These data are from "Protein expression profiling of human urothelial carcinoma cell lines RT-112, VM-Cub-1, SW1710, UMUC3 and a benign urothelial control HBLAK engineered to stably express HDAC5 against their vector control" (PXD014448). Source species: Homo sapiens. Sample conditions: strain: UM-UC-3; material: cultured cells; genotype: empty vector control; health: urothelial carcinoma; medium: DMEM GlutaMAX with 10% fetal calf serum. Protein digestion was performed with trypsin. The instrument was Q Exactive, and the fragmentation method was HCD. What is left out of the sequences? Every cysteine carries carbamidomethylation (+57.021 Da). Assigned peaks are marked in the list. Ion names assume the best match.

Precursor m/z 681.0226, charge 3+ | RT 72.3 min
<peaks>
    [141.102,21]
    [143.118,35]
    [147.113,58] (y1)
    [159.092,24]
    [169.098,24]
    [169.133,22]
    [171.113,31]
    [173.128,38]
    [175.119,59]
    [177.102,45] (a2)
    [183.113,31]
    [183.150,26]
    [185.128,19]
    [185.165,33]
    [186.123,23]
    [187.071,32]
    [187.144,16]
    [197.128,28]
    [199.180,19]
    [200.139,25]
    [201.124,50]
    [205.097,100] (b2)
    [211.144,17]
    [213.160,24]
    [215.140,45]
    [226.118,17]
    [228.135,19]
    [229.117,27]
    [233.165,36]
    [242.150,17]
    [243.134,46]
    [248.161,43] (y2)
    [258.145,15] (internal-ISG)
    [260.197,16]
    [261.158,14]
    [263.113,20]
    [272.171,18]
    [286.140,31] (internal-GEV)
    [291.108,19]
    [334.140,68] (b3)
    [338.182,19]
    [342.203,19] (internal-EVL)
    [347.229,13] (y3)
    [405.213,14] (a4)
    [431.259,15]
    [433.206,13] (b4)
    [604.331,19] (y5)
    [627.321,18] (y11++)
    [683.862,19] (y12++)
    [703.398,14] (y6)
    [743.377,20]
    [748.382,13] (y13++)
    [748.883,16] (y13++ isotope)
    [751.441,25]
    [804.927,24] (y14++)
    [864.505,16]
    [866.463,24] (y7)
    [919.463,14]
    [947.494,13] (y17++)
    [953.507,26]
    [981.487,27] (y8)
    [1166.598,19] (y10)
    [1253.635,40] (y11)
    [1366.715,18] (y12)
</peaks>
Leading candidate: FGEVLEISGKDYVQEVTK (prob. 99%)
PTMs: none
Calculated monoisotopic mass: 2040.0415 Da
Mass error: +2.2 ppm
Taxon: Homo sapiens
Order not fixed by the main ion series: G9-K10, Q14-E15